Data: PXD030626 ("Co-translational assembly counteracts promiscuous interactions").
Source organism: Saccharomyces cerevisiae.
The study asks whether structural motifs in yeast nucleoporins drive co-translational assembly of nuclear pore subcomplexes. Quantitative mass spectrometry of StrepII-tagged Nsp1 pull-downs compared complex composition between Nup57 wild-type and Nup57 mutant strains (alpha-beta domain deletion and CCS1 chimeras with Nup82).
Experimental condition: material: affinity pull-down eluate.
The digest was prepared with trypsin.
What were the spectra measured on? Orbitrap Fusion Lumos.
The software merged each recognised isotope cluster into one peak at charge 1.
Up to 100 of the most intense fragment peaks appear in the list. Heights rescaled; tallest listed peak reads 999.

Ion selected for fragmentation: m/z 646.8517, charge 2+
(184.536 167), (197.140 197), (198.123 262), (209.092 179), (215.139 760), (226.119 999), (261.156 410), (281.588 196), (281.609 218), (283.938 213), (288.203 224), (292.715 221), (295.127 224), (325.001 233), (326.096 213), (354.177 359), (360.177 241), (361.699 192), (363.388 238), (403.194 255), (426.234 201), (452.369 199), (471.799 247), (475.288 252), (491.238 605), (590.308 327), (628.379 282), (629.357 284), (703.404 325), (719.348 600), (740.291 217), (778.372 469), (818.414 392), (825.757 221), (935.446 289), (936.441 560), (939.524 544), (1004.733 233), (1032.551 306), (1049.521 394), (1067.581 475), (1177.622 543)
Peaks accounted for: a2 198.12, b2-NH3 209.09, internal-LT 215.14, b2 226.12, y2 261.16, b3 354.18, b6 2+ 360.18, y4 475.29, b4 491.24, b5 590.31, y6 703.40, b6 719.35, b7 818.41, y8 939.52, b9 1032.55, y9 1067.58, y10-H2O 1177.62
Best hit: PQQHVEVLTNK
Probability correct: 99%
Mass error: +0.3 ppm; Explained intensity: 54%; Backbone bonds with an ion: 7 of 10; Organism: Saccharomyces cerevisiae; Order not shown by the fragments: P1-Q2, L8-T9, N10-K11